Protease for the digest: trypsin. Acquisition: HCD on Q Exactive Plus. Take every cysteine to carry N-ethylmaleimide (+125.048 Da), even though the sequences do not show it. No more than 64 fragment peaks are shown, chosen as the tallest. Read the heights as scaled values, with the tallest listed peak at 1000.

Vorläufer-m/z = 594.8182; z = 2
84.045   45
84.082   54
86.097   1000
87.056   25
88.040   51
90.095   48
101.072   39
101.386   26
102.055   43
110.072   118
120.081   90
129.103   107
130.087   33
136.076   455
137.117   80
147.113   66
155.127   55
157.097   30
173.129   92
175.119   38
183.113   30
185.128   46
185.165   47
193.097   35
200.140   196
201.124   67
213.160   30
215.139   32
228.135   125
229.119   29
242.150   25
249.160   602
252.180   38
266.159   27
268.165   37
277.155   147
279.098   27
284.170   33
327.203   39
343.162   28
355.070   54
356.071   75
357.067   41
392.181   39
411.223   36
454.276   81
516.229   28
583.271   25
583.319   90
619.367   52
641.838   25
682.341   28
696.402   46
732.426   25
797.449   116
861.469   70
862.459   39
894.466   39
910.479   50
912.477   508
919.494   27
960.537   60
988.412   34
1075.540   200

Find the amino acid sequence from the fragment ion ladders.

In neutral form, the 2+ precursor at m/z 594.8182 has a mass of 1187.622 Da.

y-ion series, C-terminus onward, starting at 19.018 (water plus a proton):
y1 155.127: +136.109 = K(+8.01)
y2 284.170: +129.043 = E
y4 454.276: +170.106 = possibly A + V, or G + L/I (order not shown)
y5 583.319: +129.043 = E
y6 696.402: +113.083 = L/I
y7 797.449: +101.047 = T
y8 912.477: +115.028 = D
y9 1075.540: +163.063 = Y
Subtract the last y ion from the whole peptide (MH+): 113.09 = L/I

With a proton (1.007) as the starting point, the b ladder from the N-terminus reads:
b2 277.155: +276.148 = possibly L/I + Y (order not shown)
b3 392.181: +115.026 = D

From these steps alone: LYDTLE(170.106 Da)EK(+8.01). Any L could be I.

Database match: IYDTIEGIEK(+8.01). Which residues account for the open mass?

170.106: GI, 170.106 by calculation
The whole peptide comes to 1187.617 Da, against 1187.622 measured.

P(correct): 99%
Peak assignments:
  86.097 immonium L/I
  249.160 a2
  912.477 y8
  136.076 immonium Y
  1075.540 y9
  277.155 b2
  797.449 y7
  583.319 y5
  454.276 y4
  137.117 y1-18
  155.127 y1
  88.040 immonium D
  696.402 y6
  84.045 immonium E-18
  102.055 immonium E
  894.466 y8-18
  392.181 b3
  284.170 y2
  215.139 internal TI
  266.159 y2-18
  279.098 internal YD